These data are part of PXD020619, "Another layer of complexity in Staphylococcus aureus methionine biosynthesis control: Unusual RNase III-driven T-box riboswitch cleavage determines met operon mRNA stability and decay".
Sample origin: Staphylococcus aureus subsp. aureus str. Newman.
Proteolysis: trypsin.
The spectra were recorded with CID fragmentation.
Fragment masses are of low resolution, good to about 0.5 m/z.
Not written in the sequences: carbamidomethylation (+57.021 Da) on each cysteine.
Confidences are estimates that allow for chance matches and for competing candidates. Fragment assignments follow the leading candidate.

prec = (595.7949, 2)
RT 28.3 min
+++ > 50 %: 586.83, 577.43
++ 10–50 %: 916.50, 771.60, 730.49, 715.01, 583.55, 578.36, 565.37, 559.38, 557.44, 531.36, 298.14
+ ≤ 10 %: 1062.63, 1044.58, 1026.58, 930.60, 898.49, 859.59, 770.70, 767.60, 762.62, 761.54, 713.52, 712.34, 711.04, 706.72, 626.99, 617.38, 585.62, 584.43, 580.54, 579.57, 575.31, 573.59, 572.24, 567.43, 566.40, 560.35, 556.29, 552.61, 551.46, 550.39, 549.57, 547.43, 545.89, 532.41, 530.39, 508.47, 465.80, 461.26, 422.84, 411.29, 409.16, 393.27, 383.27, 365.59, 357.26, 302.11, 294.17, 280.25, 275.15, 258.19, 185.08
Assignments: [(258.19, "y_2-17"), (275.15, "y_2"), (465.80, "y_8^2+"), (531.36, "y_9^2+"), (556.29, "b_5-18"), (586.83, "precursor-18^2+"), (617.38, "y_5"), (712.34, "b_6-18"), (730.49, "y_6 or b_6"), (859.59, "y_7"), (898.49, "b_8-18"), (916.50, "b_8"), (930.60, "y_8"), (1026.58, "b_9-18")]
Interpretation: EMAEIRGEQK (prob. 0.99)
Molecular formula: C48H83N15O18S
Cleavages seen: 5 of 9
Source protein: Peptide chain release factor 2 (prfB, Q99VM1)
Position in protein: 306-315
Precursor neutral mass: 1189.575 Da
Residues the ladder does not order: E4-I5, R6-E8, Q9-K10